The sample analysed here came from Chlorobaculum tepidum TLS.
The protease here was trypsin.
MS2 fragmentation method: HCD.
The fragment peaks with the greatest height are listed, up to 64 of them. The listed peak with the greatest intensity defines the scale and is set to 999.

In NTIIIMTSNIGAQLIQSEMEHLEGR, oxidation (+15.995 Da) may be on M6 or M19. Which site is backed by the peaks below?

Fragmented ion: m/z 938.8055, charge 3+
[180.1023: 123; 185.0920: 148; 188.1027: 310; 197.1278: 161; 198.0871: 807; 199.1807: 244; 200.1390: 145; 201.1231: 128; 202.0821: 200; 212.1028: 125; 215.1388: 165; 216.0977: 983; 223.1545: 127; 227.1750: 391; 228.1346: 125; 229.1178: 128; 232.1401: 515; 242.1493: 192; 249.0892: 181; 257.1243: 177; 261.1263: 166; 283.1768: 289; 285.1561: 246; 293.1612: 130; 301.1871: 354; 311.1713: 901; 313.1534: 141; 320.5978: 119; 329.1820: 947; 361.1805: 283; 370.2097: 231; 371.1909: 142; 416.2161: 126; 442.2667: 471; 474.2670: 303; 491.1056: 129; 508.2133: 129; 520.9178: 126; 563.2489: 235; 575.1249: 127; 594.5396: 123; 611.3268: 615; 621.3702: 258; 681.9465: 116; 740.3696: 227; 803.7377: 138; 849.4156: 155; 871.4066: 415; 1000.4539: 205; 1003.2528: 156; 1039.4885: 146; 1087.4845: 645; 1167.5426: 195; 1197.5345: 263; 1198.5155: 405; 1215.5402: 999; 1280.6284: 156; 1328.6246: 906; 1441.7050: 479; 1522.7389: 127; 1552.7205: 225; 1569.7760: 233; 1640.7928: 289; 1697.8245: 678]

The site of modification is M6; the peptide is NTIIIM[Oxidation]TSNIGAQLIQSEMEHLEGR. The fragment evidence, y_10 at 1215.5402, y_11 at 1328.6246 and y_15 at 1697.8245, agrees with M6 but not with M19.

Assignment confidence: very high
Interpreted peaks: 188.1027 -> a_2; 197.1278 -> internal TI-H2O; 198.0871 -> b_2-H2O; 199.1807 -> internal II-CO; 200.1390 -> internal NI-CO; 202.0821 -> internal SN; 215.1388 -> internal TI; 216.0977 -> b_2; 227.1750 -> internal II; 228.1346 -> internal NI; 232.1401 -> y_2; 242.1493 -> internal QL; 249.0892 -> internal M[Oxidation]T; 257.1243 -> internal GAQ; 261.1263 -> internal IM[Oxidation]; 285.1561 -> internal NIG; 301.1871 -> a_3; 311.1713 -> b_3-H2O; 329.1820 -> b_3; 361.1805 -> y_3; 370.2097 -> internal IGAQ; 416.2161 -> internal TSNI; 442.2667 -> b_4; 474.2670 -> y_4; 611.3268 -> y_5; 740.3696 -> y_6; 849.4156 -> y_15 2+; 871.4066 -> y_7; 1000.4539 -> y_8; 1087.4845 -> y_9; 1197.5345 -> y_10-H2O; 1198.5155 -> y_10-NH3; 1215.5402 -> y_10; 1328.6246 -> y_11; 1441.7050 -> y_12; 1569.7760 -> y_13; 1640.7928 -> y_14; 1697.8245 -> y_15